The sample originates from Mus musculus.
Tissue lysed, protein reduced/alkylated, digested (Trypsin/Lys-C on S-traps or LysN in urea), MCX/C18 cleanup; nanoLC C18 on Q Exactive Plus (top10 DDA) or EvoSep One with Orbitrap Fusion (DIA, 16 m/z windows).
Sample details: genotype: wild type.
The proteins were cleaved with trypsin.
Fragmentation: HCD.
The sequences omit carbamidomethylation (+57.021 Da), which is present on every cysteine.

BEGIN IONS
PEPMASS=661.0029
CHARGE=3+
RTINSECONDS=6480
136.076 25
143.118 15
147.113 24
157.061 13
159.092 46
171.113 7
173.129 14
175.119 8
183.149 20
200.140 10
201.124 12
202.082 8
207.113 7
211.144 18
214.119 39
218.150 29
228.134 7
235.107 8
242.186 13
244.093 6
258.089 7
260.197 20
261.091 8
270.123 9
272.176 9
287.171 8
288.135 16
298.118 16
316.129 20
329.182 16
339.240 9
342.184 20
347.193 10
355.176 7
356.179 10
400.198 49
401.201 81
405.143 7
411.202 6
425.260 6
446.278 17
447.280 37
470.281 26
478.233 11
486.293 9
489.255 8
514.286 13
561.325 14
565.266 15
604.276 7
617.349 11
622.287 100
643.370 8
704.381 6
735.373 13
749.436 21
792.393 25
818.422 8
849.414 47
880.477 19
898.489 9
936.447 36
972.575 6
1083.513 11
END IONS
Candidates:
1) EWIKPIMFSGGIGSMEAK (99%)
PTMs: none; Intensity explained: 62%; Bond coverage: 12 of 17; Protein: Phosphoribosylformylglycinamidine synthase (Pfas, Q5SUR0)
Peak annotations: y1 +K (147.113), y2 +A (218.150), y3 +E (347.193), y4 +M (478.233), y5 +S (565.266), y6 +G (622.287), y7 +I (735.373), y8 +G (792.393), y9 +G (849.414), y10 +S (936.447), y11 +F (1083.513), b2 +EW (316.129), b7 (898.489), y2-18 (200.140), y2-17 (201.124), y3-18 (329.182), y6-18 (604.276), b2-18 (298.118), b3-18 (411.202), b6-18 (749.436), b7-18 (880.477), a2 (288.135), int(GI-28) (143.118), int(GI) (171.113), int(PI-28) (183.149), int(SGG) (202.082), int(FS-28) (207.113), int(PI) (211.144), int(GGI) (228.134), int(FS) (235.107), int(IK) (242.186), int(ME) (261.091), int(IKP) (339.240), int(PIM) (342.184), int(GSME) (405.143), int(KPIM) (470.281), int(PIMF) (489.255), immonium W (159.092)